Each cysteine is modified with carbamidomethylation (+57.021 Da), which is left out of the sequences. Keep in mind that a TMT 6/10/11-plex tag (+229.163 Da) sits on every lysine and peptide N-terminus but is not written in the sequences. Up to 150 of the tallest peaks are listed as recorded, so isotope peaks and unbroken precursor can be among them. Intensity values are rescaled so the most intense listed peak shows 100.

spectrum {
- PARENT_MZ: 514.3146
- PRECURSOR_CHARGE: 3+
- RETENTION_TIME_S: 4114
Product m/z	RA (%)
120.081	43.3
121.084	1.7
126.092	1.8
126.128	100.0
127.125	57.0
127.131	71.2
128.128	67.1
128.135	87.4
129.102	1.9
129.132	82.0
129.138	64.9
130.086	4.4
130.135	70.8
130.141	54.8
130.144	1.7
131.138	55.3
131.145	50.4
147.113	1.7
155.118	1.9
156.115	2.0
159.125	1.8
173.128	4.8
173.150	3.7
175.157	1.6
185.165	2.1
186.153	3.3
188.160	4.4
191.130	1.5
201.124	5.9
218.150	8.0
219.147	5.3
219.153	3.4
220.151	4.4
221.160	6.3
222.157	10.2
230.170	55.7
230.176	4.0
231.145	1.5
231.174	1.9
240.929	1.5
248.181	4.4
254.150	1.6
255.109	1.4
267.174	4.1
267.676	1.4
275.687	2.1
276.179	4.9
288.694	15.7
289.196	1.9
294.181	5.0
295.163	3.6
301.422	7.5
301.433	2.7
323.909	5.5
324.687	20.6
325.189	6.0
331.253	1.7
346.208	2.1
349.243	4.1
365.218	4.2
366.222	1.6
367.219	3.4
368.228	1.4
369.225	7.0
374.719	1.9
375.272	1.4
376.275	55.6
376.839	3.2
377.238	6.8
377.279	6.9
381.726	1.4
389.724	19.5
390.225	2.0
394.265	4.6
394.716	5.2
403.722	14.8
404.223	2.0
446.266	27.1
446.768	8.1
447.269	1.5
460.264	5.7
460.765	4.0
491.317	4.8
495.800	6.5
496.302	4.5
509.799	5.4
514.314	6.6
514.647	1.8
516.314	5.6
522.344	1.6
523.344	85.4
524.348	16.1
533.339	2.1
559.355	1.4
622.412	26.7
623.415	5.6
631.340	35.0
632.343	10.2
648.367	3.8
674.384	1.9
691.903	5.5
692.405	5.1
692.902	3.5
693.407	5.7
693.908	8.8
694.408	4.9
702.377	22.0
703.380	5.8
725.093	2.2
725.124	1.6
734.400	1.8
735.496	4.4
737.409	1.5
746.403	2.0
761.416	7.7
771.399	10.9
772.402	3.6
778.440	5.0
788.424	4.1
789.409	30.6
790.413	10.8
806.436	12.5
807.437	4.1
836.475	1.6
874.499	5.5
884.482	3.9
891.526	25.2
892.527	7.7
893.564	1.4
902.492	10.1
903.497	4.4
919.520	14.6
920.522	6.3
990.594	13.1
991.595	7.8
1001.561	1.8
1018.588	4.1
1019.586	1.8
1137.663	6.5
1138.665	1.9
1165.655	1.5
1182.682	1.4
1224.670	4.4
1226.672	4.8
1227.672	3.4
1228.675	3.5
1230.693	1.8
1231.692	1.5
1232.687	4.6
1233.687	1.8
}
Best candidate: FRDASLVFK (almost certain)
Modifications: only the fixed ones | Chemical formula: C67[13C]8H119N15[15N]2O17 | Error: +2.6 ppm | Intensity explained: 80% | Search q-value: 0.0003 | Protein match: ATP-binding cassette sub-family E member 1 (Abce1, P61222) | Protein positions: 324-332 | Species: Mus musculus
Peaks accounted for: {"126.128": "reporter ion", "128.135": "reporter ion", "523.344": "y2", "129.132": "reporter ion", "127.131": "reporter ion", "130.135": "reporter ion", "128.128": "reporter ion", "129.138": "reporter ion", "127.125": "reporter ion", "230.170": "tag ion", "376.275": "y1", "131.138": "reporter ion", "130.141": "reporter ion", "131.145": "reporter ion", "120.081": "immonium F", "631.340": "b3-NH3", "789.409": "b5-NH3", "622.412": "y3", "891.526": "a6", "702.377": "b4-NH3", "324.687": "b3²⁺", "524.348": "y2 iso1", "403.722": "b5²⁺", "919.520": "b6", "990.594": "a7", "806.436": "b5", "790.413": "b5-NH3 iso1", "632.343": "b3-NH3 iso1", "902.492": "b6-NH3", "991.595": "a7 iso1", "892.527": "a6 iso1", "377.279": "y1 iso1", "377.238": "b1", "514.314": "p³⁺", "1137.663": "a8", "920.522": "b6 iso1", "325.189": "b3²⁺ iso1", "201.124": "internal SL", "703.380": "b4-NH3 iso1", "460.264": "b6²⁺", "516.314": "b2-NH3", "623.415": "y3 iso1", "509.799": "b7²⁺", "394.716": "b5-H2O²⁺", "778.440": "a5", "173.128": "internal SL-CO", "903.497": "b6-NH3 iso1", "735.496": "y4", "349.243": "a1", "267.174": "b2²⁺", "788.424": "b5-H2O", "807.437": "b5 iso1", "1018.588": "b7", "460.765": "b6²⁺ iso1", "648.367": "b3", "533.339": "b2", "404.223": "b5²⁺ iso1", "1138.665": "a8 iso1", "231.174": "tag ion iso1", "1019.586": "b7 iso1", "514.647": "p³⁺ iso1", "1001.561": "b7-NH3", "130.144": "reporter ion", "121.084": "immonium F iso1", "1165.655": "b8", "267.676": "b2²⁺ iso1", "893.564": "y6"}

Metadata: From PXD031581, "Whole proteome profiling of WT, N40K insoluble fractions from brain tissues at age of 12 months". The biological material was derived from Mus musculus. Conditions of this sample: run type: fraction series; material: hippocampus; time: 12 months of age; extract: RIPA-insoluble fraction (8 M urea, 2% SDS); tmt mix: wild type and N40K transgenic; fraction: 29. Digestion: trypsin. The peptide ions were fragmented by HCD; the mass spectrometer was Q Exactive HF.